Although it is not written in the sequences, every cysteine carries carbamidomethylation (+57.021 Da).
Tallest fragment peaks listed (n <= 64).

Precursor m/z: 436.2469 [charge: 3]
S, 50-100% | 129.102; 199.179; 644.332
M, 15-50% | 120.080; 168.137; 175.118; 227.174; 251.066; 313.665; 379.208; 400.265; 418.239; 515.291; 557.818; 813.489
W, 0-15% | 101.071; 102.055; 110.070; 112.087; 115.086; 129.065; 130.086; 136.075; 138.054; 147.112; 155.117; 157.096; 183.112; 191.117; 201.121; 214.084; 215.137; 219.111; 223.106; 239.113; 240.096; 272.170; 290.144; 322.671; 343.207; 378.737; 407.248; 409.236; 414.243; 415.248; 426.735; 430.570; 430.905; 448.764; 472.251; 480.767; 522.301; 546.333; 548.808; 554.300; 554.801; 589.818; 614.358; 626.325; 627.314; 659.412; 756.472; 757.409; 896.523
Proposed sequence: KAFM(ox)GPLKKDR
ID confidence: confident
Close rivals: nothing close
Elemental formula: C58H99N17O15S | Calculated monoisotopic mass: 1305.7227 Da | Precursor mass error: -2.9 ppm | Explained intensity: 32% | Bond coverage: 10 of 10 | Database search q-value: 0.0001 | Organism: Homo sapiens | Neutral mass: 1305.719 Da
Labelled peaks: imm R-NH3 (112.087), imm F (120.080), y1 (175.118), b2-NH3 (183.112), b4-NH3++ (239.113), y2 (290.144), y6++ (378.737), y7++ (407.248), y3 (418.239), p-NH3+++ (430.570), p-NH3+++ isotope (430.905), y8-CH4SO++ (448.764), y8-NH3++ (472.251), y8++ (480.767), y9-CH4SO++ (522.301), y4 (546.333), y9++ (554.300), y9++ isotope (554.801), y10-CH4SO++ (557.818), y10++ (589.818), y5 (659.412), y6 (756.472), y7 (813.489), y8-CH4SO (896.523)

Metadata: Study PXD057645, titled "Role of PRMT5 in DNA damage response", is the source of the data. The biological material was derived from Homo sapiens. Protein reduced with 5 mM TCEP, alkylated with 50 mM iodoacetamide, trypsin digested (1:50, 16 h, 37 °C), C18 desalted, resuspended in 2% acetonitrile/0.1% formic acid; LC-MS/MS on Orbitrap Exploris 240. The peptides result from digestion with trypsin. Peptides were fragmented with HCD and the spectra were recorded on Orbitrap Exploris 240.